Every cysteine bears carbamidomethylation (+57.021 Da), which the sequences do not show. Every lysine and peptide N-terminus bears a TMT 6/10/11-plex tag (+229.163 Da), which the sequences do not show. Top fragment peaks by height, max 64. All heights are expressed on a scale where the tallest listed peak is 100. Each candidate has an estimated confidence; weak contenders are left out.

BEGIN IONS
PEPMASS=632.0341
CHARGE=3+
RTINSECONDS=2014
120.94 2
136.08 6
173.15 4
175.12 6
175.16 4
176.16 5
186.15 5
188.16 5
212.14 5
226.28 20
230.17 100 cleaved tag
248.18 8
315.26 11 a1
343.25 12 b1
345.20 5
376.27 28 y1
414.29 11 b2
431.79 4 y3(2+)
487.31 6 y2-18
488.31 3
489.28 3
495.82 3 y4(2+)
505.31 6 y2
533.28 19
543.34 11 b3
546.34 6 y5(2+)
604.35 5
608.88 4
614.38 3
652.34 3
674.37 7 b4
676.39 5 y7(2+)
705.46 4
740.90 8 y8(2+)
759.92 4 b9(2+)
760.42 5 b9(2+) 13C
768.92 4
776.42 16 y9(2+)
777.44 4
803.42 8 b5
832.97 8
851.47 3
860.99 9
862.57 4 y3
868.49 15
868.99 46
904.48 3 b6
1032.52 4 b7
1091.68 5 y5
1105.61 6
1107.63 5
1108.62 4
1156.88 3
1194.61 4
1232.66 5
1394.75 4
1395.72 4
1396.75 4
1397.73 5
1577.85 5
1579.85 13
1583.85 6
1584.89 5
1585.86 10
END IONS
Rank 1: IAEMETQKEK
Certainty: 99%
Next best: n/a
Modified residues: only the fixed ones | Formula: C74[13C]12H147N16[15N]3O25S | Theoretical neutral mass: 1893.0850 Da | Precursor error: -2.4 ppm | Share of listed intensity explained: 48% | Bond coverage: 9 of 9 | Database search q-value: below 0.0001 | Protein: Structural maintenance of chromosomes protein 4 (SMC4, Q9NTJ3) | Location: 334-343 | Measured neutral mass: 1893.080 Da

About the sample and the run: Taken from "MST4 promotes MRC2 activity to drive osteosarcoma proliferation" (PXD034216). Sample source (organism): Homo sapiens. Conditions of this sample: strain: SaOS-2; material: osteosarcoma cells; tmt mix: MST4 overexpression and empty vector control, three replicates each. The proteins were cleaved with trypsin. The spectra come from Orbitrap Fusion, and fragmentation was by HCD.